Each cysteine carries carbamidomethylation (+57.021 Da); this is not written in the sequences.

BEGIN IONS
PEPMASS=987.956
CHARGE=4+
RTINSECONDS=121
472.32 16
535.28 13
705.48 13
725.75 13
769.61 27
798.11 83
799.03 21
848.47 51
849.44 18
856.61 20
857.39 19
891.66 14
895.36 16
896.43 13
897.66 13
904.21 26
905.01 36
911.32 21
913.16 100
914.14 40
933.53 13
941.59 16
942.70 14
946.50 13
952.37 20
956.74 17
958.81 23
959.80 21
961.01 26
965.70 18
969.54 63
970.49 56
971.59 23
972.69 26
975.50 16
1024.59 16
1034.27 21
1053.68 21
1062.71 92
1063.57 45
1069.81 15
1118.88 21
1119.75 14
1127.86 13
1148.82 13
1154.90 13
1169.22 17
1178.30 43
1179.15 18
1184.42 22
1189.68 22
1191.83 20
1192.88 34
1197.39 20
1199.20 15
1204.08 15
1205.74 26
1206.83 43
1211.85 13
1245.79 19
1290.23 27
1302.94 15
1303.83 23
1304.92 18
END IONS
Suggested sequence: SVNSM[Oxidation]GLGM[Oxidation]MGGGSLDDALGELETGSADAVVVLENDLHR
Estimated confidence: 40%
Also possible: SVNSM[Oxidation]GLGMM[Oxidation]GGGSLDDALGELETGSADAVVVLENDLHR 40%; SVNSMGLGM[Oxidation]M[Oxidation]GGGSLDDALGELETGSADAVVVLENDLHR 10%
Observed mass: 3947.795 Da
Labelled peaks (top candidate): 535.28 -> b(5), 705.48 -> b(7), 769.61 -> y(14)²⁺, 798.11 -> y(15)²⁺, 848.47 -> y(16)²⁺, 913.16 -> y(17)²⁺ or b(19)²⁺, 969.54 -> y(18)²⁺, 1034.27 -> y(19)²⁺, 1062.71 -> y(20)²⁺, 1154.90 -> y(22)²⁺, 1178.30 -> b(24)²⁺, 1206.83 -> b(25)²⁺

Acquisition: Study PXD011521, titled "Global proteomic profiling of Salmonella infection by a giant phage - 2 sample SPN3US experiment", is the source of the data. Peptides were produced with trypsin as the protease. The mass spectrometer used for acquisition was LTQ Orbitrap Velos. The fragment scans are low resolution (about ±0.5 m/z).